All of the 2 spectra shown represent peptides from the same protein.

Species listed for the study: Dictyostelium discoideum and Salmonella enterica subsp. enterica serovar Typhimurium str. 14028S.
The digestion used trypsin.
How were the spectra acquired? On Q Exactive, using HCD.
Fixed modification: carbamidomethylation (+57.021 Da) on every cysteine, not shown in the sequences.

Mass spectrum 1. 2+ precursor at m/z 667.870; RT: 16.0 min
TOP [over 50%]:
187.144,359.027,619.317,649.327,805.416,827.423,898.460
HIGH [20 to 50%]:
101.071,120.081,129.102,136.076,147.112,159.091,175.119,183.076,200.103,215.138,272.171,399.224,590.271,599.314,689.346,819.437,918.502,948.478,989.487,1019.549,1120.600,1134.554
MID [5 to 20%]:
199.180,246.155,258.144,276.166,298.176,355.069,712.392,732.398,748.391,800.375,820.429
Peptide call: TLTTLGVPFETR
Estimated confidence: confident
Peak annotations: 175.119 = y1; 276.166 = y2; 649.327 = y5; 748.391 = y6; 805.416 = y7; 918.502 = y8; 1019.549 = y9; 1120.600 = y10; 215.138 = b2; 298.176 = b3-H2O; 399.224 = b4-H2O; 187.144 = a2; 120.081 = imm(F)

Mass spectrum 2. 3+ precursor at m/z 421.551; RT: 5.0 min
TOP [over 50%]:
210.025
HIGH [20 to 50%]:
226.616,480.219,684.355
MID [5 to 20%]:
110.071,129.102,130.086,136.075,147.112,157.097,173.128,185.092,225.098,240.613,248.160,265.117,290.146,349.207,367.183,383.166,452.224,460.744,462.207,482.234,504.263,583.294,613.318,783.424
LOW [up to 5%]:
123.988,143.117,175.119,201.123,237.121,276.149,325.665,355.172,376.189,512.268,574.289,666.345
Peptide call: PSASHVATYTTK
Estimated confidence: confident
Peak annotations: 147.112 = y1; 248.160 = y2; 349.207 = y3; 512.268 = y4; 613.318 = y5; 684.355 = y6; 783.424 = y7; 460.744 = y8²⁺; 504.263 = y9²⁺; 583.294 = y11²⁺; 185.092 = b2; 480.219 = b5; 240.613 = b5²⁺; 290.146 = b6²⁺; 325.665 = b7²⁺; 376.189 = b8²⁺; 129.102 = y1-H2O; 130.086 = y1-NH3; 666.345 = y6-H2O; 574.289 = y11-H2O²⁺; 462.207 = b5-H2O; 367.183 = b8-H2O²⁺; 157.097 = a2; 452.224 = a5; 225.098 = int SH; 237.121 = int TY-CO; 265.117 = int TY; 383.166 = int SASH; 110.071 = imm(H); 136.075 = imm(Y)

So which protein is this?
Bifunctional purine synthesis protein purC/E (purC/E, Q54QE4, Dictyostelium discoideum).

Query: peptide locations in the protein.
TLTTLGVPFETR (385-396), PSASHVATYTTK (664-675).

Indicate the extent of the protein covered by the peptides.
They cover 2% of the protein, 24 of its 997 residues.